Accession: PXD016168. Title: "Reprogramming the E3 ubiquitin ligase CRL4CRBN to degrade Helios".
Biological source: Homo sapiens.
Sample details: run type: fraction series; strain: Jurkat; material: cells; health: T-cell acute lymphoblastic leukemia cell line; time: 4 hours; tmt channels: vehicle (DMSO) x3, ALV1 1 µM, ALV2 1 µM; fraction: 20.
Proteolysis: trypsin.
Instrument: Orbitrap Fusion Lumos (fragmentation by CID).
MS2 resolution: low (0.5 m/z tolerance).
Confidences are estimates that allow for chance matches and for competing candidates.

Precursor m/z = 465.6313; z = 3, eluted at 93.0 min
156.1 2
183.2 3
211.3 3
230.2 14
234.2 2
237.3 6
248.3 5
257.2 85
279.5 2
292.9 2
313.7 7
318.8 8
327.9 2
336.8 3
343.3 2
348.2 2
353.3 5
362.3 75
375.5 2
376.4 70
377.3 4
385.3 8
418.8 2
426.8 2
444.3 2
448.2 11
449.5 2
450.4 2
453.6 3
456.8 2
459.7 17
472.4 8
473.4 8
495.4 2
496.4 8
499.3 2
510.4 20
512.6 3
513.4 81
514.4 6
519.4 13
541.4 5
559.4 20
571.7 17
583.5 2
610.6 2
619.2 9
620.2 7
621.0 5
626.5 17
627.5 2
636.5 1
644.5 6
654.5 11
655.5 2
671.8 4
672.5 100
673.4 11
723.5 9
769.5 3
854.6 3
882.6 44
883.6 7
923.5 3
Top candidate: [TMT6plex]-LESLPLHK[TMT6plex]
Estimated probability: 0.99
PTMs: a TMT 6/10/11-plex tag on the N-terminus and a TMT 6/10/11-plex tag on K8
Molecular formula: C59[13C]8H113N13[15N]2O16
Calculated mass: 1393.8699 Da
Explained intensity: 78%
Bonds covered: 7 of 7
Protein: Lysine-specific demethylase 2A (KDM2A, Q9Y2K7)
Species: Homo sapiens
Annotation: 672.5 is b4 | 257.2 is y2 2+ | 513.4 is y2 | 362.3 is y4 2+ | 376.4 is y1 | 882.6 is b6 | 510.4 is b7 2+ | 559.4 is b3 | 459.7 is precursor-H2O 3+ | 626.5 is y3 | 654.5 is b4-H2O | 673.4 is b4 M+1 | 723.5 is y4 | 496.4 is y2-NH3 | 472.4 is b2 | 385.3 is b5 2+ | 883.6 is b6 M+1 | 514.4 is y2 M+1 | 541.4 is b3-H2O | 377.3 is y1 M+1 | 923.5 is y6 | 336.8 is b4 2+ | 769.5 is b5 | 343.3 is b1 | 627.5 is y3 M+1 | 655.5 is b4-H2O M+1